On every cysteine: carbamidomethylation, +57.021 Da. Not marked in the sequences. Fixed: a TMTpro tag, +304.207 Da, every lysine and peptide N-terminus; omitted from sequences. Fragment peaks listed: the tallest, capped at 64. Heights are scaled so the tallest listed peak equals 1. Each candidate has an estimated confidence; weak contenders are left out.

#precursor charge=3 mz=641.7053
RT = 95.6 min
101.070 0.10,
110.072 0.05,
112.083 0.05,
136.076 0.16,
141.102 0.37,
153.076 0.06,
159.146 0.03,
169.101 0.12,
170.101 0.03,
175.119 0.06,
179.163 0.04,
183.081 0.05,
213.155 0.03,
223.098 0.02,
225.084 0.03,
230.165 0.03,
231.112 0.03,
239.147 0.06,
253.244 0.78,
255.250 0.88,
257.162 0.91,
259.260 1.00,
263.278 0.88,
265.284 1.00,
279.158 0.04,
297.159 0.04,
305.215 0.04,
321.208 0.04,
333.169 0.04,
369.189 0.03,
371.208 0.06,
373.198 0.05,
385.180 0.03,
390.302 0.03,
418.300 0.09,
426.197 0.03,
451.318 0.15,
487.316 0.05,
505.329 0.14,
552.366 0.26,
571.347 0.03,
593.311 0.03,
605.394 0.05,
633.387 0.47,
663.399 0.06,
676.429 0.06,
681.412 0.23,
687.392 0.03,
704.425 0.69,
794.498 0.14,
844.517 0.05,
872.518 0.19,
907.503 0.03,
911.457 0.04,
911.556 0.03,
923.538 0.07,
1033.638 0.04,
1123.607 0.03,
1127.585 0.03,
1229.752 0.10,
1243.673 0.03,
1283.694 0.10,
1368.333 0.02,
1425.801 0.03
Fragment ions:
ion	m/z
y1	451.32
y2	552.37
y3	681.41
y4	794.50
y5	923.54
b1	418.30
b2	505.33
b3	633.39
b4	704.43
b6	872.52
y3-H2O	663.40
b2-H2O	487.32
b4-NH3	687.39
a1	390.30
a3	605.39
a4	676.43
a6	844.52
PAQE internal	426.20
immonium Q	101.07
cleaved tag	305.22
Likeliest peptide: LSQAPAQELETK
Estimated probability: 99%
Mods: only the fixed ones
Molecular formula: C72[13C]14H145N17[15N]4O27
Intensity explained: 28%
Bonds covered: 10 of 11
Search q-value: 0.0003
Source protein: Equilibrative nucleoside transporter 2 (Slc29a2, G3I2H4)
Protein positions: 226-237
Species: Cricetulus griseus
Measured neutral mass: 1922.094 Da

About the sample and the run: The sample comes from Cricetulus griseus. Experimental condition: run type: fraction series; strain: CHO-K1 GS; material: cells; extract: tryptic peptides, high pH reversed-phase fraction; fraction: fraction 2. Proteolysis was carried out with trypsin. What were the spectra measured on? timsTOF Pro.